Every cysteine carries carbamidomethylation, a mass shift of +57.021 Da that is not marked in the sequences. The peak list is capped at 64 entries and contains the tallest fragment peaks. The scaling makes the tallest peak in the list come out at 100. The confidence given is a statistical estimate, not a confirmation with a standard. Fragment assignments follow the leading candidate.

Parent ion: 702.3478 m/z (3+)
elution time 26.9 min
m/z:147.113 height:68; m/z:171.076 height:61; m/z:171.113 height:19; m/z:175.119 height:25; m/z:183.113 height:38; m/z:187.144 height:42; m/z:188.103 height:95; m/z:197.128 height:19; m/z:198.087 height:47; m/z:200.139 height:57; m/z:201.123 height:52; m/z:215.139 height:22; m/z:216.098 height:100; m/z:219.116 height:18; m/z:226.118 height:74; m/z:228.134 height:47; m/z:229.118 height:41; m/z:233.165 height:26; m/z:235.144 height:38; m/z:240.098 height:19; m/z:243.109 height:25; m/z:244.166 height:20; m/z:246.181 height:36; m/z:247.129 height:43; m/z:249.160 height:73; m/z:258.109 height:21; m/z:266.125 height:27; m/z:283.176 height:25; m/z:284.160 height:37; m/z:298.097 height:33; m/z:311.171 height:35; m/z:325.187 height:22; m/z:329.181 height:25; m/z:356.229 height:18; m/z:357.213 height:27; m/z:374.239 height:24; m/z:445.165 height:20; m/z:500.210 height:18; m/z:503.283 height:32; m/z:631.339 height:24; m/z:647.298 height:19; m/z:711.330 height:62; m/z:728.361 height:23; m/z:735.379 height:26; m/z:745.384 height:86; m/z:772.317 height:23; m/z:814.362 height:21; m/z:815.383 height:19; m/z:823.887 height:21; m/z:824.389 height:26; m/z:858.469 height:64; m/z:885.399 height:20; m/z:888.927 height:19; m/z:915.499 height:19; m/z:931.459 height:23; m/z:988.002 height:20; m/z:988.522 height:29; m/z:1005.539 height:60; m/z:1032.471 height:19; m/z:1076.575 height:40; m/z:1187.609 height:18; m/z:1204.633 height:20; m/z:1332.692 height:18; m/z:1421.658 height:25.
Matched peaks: [(147.113, "y1+"), (187.144, "int. TL-CO"), (188.103, "a2+"), (197.128, "int. TL-H2O"), (198.087, "b2-H2O+"), (200.139, "int. LN-CO"), (215.139, "int. TL"), (216.098, "b2+"), (228.134, "int. LN"), (240.098, "int. QE-H2O"), (243.109, "int. NQ"), (246.181, "y2+"), (258.109, "int. QE"), (266.125, "int. HQ"), (298.097, "int. CH"), (311.171, "b3-H2O+"), (329.181, "b3+"), (356.229, "y3-H2O+"), (357.213, "y3-NH3+"), (374.239, "y3+"), (445.165, "int. FCH"), (500.210, "int. NQEQ"), (503.283, "y4+"), (631.339, "y5+"), (728.361, "y6-NH3+"), (735.379, "y12++"), (745.384, "y6+"), (858.469, "y7+"), (888.927, "y14++"), (1005.539, "y8+"), (1076.575, "y9+"), (1187.609, "y10-NH3+"), (1204.633, "y10+"), (1332.692, "y11+")]
ID: NTLFCHQQAFLNQEQVK
Chance of being right: 0.99
Next best: none in contention
Mods: only the fixed ones
Theoretical neutral mass: 2104.0160 Da
Bonds covered: 14 of 16
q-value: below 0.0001
Source protein: N-succinylarginine dihydrolase (astB, B6EQ59)
Protein's organism: Aliivibrio salmonicida

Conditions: The biological source of the sample is Aliivibrio salmonicida LFI1238. Cultures in minimal medium with 1% beta-chitin harvested at mid-exponential phase; supernatant, pellet and chitin-bound fractions; BugBuster lysis, TCA precipitation, short SDS-gel cleanup, in-gel trypsin digestion, C18 ZipTip; label-free LC-MS/MS on Q Exactive. The sample: strain: LFI1238; medium: minimal medium with 1% beta-chitin as sole carbon source; time: mid-exponential phase. Cleavage enzyme: trypsin. Fragment spectra were generated by HCD and measured on Q Exactive.